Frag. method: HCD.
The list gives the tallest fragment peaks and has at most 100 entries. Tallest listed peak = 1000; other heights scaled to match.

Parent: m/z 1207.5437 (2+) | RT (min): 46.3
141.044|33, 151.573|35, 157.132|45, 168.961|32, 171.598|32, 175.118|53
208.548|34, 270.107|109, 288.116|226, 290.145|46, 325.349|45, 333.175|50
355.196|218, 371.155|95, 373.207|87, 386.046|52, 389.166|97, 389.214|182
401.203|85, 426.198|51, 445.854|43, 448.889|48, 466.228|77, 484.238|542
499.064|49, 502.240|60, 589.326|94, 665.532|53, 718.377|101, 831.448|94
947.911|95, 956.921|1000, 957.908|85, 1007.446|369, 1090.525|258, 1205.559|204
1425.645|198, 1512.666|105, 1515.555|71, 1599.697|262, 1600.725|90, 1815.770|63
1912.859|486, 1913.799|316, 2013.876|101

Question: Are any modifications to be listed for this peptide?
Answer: No, nothing to report.

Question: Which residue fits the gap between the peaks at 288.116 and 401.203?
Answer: With a residue mass of 113.084, leucine or isoleucine (L/I) matches the gap of 113.087.

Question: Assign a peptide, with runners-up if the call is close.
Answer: ESAITPSESSGYDSGDIESLVDR
Estimated confidence: 99%

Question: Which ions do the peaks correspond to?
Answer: y1+ (175.118); b3-H2O+ (270.107); b3+ (288.116); y2+ (290.145); a4+ (373.207); y3+ (389.214); b4+ (401.203); b5-H2O+ (484.238); b5+ (502.240); y5+ (589.326); y6+ (718.377); y7+ (831.448); y18-H2O++ (947.911); y18++ (956.921); y19++ (1007.446); y10+ (1090.525); y11+ (1205.559); y13+ (1425.645); y14+ (1512.666); y15+ (1599.697); y17+ (1815.770); y18+ (1912.859); y19+ (2013.876)

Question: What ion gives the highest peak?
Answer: That's y18++ at m/z 956.921, in other words the last 18 residues (PSESSGYDSGDIESLVDR), charge 2+.

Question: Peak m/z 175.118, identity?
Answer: The signal at m/z 175.118 corresponds to y1+, namely the last residue (R), charge 1+.

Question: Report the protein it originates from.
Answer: Kinesin-like protein KIF1B (KIF1B, O60333), residues 1555 to 1577.

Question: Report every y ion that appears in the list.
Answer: y1, y2, y3, y5, y6, y7, y10, y11, y13, y14, y15, y17, y18 and y19.